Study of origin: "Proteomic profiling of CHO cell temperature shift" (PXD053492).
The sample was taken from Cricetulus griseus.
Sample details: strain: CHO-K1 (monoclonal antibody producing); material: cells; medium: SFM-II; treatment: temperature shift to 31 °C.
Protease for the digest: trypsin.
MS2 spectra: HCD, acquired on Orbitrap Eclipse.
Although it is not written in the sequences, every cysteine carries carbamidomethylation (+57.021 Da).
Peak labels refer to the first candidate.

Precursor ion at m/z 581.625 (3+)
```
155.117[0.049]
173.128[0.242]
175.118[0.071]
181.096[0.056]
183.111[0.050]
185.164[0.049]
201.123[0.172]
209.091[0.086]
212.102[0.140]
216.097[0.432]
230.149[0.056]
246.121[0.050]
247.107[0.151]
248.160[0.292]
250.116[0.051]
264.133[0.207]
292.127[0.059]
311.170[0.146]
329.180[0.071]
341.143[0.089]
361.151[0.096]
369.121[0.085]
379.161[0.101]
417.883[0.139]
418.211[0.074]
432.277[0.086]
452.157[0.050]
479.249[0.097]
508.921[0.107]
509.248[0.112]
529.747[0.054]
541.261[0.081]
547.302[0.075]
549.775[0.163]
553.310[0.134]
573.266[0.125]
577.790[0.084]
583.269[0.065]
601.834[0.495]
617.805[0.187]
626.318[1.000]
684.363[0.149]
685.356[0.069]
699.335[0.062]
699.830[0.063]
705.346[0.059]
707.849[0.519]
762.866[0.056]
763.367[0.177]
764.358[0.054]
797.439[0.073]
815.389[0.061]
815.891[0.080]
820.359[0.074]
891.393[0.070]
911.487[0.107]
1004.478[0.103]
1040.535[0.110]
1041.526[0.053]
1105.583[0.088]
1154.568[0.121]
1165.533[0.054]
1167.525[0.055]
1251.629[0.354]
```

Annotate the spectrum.
626.318 → y11++
707.849 → y12++
216.097 → int SQ
1251.629 → y11
248.160 → y2
173.128 → a2
264.133 → int QY-CO
617.805 → y11-NH3++
763.367 → y13-NH3++
201.123 → b2
684.363 → y6
311.170 → b3-H2O
212.102 → int PN
1154.568 → y10
1040.535 → y9
911.487 → y8
379.161 → int SQY
361.151 → int SQY-H2O
341.143 → int PNE
432.277 → y4
577.790 → y10++
815.891 → y14++ M+1
547.302 → y5
797.439 → y7
329.180 → b3
699.830 → y12-NH3++ M+1
699.335 → y12-NH3++
815.389 → y14++
292.127 → int QY
762.866 → y13-H2O++
230.149 → y2-H2O
183.111 → b2-H2O

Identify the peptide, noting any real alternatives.
LSQYPNENLHDAITK [99%]